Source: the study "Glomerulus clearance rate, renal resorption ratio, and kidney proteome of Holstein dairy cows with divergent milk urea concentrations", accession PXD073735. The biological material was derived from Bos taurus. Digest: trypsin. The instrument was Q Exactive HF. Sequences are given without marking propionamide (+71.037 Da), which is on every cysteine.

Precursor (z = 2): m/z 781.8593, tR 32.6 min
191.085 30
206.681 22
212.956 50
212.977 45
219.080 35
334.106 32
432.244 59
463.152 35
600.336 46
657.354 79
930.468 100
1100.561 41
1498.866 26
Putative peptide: M[Oxidation]ADEAVCVGPAPTSK
Est. probability: 99%
Modified residues: oxidation on M1
Precursor error: -4.8 ppm
Matched intensity: 76%
Protein match: Propionyl-CoA carboxylase alpha chain, mitochondrial (PCCA, A0A3Q1LYL5)
Residues: 105-119
Organism: Bos taurus
Observed mass: 1561.704 Da
Residues whose order the peaks leave open: M1-A2, A5-V6, C7-V8, P10-A11, P12-K15
Assignments: 191.085: a2+; 219.080: b2+; 334.106: b3+; 432.244: y4+; 463.152: b4+; 600.336: y6+; 657.354: y7+; 930.468: y9+; 1100.561: y11+